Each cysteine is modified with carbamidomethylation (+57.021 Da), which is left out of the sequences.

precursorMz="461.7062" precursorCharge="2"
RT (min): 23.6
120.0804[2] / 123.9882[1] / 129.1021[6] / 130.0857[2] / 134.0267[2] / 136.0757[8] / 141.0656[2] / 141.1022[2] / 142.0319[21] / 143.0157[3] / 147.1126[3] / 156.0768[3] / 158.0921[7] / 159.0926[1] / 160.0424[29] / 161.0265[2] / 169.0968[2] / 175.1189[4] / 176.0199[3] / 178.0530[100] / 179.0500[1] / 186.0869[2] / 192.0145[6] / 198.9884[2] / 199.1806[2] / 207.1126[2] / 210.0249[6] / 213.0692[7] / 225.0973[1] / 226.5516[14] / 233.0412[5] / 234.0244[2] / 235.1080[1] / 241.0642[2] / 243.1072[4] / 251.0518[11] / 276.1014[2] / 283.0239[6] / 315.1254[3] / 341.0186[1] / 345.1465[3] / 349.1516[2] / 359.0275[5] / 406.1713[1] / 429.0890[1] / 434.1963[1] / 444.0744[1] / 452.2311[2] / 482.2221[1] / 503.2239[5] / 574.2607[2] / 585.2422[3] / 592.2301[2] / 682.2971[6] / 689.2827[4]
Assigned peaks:
m/z 156.0768: y1
m/z 243.1072: y2
m/z 406.1713: y3
m/z 503.2239: y4
m/z 574.2607: y5
m/z 186.0869: b2
m/z 349.1516: b3
m/z 225.0973: y2-H2O
m/z 158.0921: a2
m/z 136.0757: immonium Y
Ranking:
- NAYAPYSH, 85%
Mods: none
Molecular formula: C42H55N11O13
Measured neutral mass: 921.398 Da
Order not fixed by the main ion series: N1-A2

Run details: Taxonomy: Fervidobacterium changbaicum. The sample: strain: CBS-1; genome: CP026721. The peptides come from proteins digested with trypsin. Instrument | Orbitrap Exploris 480.